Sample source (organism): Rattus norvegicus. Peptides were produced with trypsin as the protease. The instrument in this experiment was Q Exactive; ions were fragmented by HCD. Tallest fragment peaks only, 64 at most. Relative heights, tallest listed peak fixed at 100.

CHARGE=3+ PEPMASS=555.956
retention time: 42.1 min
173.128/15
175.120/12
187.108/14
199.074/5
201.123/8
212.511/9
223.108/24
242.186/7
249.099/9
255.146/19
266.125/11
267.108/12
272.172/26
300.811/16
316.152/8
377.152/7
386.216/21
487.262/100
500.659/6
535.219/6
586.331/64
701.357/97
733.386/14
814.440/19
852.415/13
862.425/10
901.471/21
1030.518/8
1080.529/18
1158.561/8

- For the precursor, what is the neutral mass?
  Neutral mass: 1664.846 Da; formula: (m/z − 1.00728) × 3.

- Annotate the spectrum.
  175.120 = y1 | 272.172 = y2 | 386.216 = y3 | 487.262 = y4 | 586.331 = y5 | 701.357 = y6 | 814.440 = y7 | 901.471 = y8 | 1030.518 = y9 | 1158.561 = y10 | 242.186 = b2 | 852.415 = b7 | 1080.529 = b9 | 255.146 = y2-NH3 | 173.128 = internal-SL-CO | 201.123 = internal-SL | 249.099 = internal-EH-H2O | 266.125 = internal-HQ | 267.108 = internal-EH | 316.152 = internal-SLD

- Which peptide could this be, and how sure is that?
  IKEHQESLDVTNPR
Match confidence: confident

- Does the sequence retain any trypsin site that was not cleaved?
  Yes, 1; the enzyme did not cut after K2.

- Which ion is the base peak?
  The ion y4 gives the peak at m/z 487.262; it corresponds to the last 4 residues (TNPR), charge 1+.

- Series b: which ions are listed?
  b2, b7 and b9.

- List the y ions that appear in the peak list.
  y1, y2, y3, y4, y5, y6, y7, y8, y9 and y10.